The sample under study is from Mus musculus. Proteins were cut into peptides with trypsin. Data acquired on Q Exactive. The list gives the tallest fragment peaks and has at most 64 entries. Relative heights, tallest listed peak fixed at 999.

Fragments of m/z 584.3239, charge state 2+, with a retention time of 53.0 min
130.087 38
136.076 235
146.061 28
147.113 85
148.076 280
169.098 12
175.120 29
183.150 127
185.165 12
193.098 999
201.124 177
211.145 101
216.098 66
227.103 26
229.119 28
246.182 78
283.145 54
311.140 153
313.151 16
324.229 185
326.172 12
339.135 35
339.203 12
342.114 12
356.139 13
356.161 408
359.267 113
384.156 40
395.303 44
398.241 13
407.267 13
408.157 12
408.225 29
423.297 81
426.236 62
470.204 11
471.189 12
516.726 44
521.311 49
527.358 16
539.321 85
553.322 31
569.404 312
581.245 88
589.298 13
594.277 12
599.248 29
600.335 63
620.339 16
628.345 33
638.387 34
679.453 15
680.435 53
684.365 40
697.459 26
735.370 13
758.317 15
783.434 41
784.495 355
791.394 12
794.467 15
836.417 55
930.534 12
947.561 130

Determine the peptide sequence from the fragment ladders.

Precursor m/z 584.3239 at 2+ works out to 1166.633 Da neutral mass.

Series: y; read from: C-terminus; start: water plus a proton (19.018):
y1 147.113: +128.095 = K
y2 246.182: +99.069 = V
y3 359.267: +113.085 = L/I
y5 569.404: +210.137 = a gap that fits L/I + P (order open)
y6 697.459: +128.055 = Q
y7 784.495: +87.036 = S
y8 947.561: +163.066 = Y
Gap from the last y ion to MH+: 220.08 = Y with the terminal +57.02

Reading the b ions from the N-terminus, with a proton (1.007) as the start:
b ion 384.156: +383.149 = a stretch of undetermined residues
b ion 471.189: +87.033 = S
b ion 599.248: +128.059 = Q

Together the steps give [Carbamidomethyl]-YYSQ[210.137]LVK, with each open stretch written as its mass. I and L are not distinguished.

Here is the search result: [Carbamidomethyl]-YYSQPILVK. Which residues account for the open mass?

The gap of 210.137 is PI, calculated 210.137.
Total: 1166.634 Da calculated, 1166.633 Da from the precursor.

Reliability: highly likely
Fragment annotation: 193.10 [a1] | 356.16 [a2] | 784.50 [y7] | 569.40 [y5] | 136.08 [imm(Y)] | 324.23 [int(PIL)] | 947.56 [y8] | 183.15 [int(PI-CO)] | 359.27 [y3] | 211.15 [int(PI)] | 147.11 [y1] | 423.30 [int(PILV)] | 246.18 [y2] | 216.10 [int(SQ)] | 426.24 [int(SQPI)] | 680.44 [y6-NH3] | 384.16 [b2] | 130.09 [y1-NH3] | 599.25 [b4] | 697.46 [y6] | 313.15 [int(SQP)] | 339.20 [int(QPI)] | 930.53 [y8-NH3] | 471.19 [b3]